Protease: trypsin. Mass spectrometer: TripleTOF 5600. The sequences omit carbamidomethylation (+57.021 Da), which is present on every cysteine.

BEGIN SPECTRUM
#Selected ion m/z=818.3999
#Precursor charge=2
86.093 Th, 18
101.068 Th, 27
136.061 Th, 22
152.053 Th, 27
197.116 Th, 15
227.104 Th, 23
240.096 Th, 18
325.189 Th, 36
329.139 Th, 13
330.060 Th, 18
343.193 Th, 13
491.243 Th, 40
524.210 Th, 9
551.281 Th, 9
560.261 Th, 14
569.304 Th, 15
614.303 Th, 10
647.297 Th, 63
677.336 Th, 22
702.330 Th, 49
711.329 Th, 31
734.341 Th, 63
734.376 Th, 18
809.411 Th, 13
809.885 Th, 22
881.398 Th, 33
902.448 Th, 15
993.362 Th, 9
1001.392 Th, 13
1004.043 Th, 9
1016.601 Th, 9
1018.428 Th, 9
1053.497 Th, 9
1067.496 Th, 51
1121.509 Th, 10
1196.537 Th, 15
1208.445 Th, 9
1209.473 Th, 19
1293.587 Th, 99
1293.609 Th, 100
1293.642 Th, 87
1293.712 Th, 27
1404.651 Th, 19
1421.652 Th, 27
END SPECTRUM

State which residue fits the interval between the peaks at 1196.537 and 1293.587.
That is a gap of 97.050, so it matches proline (P) (residue mass 97.053).

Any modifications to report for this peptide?
No, none.

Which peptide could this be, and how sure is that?
#1 LTQPEWFGWSQEK: 99%

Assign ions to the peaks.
[(491.243, "y4"), (677.336, "y5"), (734.341, "y6"), (881.398, "y7"), (1067.496, "y8"), (1196.537, "y9"), (1293.587, "y10"), (647.297, "y10^2+"), (1421.652, "y11"), (711.329, "y11^2+"), (343.193, "b3"), (569.304, "b5"), (902.448, "b7"), (702.330, "y11-H2O^2+"), (325.189, "b3-H2O"), (551.281, "b5-H2O"), (809.885, "precursor-NH3^2+"), (227.104, "internal PE")]

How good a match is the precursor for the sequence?
We calculate m/z 818.3937, so the error is +7.5 ppm.

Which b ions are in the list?
b3, b5 and b7.

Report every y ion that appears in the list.
y4, y5, y6, y7, y8, y9, y10 and y11.